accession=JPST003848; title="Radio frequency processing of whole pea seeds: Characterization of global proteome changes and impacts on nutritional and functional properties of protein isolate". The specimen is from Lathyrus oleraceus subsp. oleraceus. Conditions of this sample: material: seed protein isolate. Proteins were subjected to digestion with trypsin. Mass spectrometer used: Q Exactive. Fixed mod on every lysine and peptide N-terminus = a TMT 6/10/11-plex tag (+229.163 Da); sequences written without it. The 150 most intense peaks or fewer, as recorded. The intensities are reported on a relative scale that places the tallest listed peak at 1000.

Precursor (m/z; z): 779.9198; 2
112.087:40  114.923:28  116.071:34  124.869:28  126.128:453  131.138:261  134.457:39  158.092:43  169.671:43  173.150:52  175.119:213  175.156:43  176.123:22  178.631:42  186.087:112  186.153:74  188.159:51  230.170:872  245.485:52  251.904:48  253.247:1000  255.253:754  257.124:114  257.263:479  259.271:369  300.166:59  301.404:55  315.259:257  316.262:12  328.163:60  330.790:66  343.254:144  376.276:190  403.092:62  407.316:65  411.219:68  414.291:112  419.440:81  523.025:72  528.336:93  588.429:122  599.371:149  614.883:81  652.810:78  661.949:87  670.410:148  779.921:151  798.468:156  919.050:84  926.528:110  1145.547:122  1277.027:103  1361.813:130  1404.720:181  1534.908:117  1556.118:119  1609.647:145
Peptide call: IANAAQQMANAAR
Confidence: 99%
Modified residues: only the fixed ones | Monoisotopic mass: 1557.8248 Da | Matched intensity: 41% | Bond coverage: 8 of 12 | Protein's organism: Pisum sativum | Observed mass: 1557.825 Da
Peak annotations:
mz,ion
112.087,Imm-R-NH3
126.128,tag reporter
131.138,tag reporter
158.092,y1-NH3
175.119,y1
176.123,y1 isotope
230.170,cleaved tag
257.124,int(ANA)
300.166,y3-NH3
315.259,a1
316.262,a1 isotope
328.163,int(AQQ)
343.254,b1
414.291,b2
528.336,b3
599.371,b4
670.410,b5
779.921,precursor 2+
798.468,b6
926.528,b7
1145.547,y11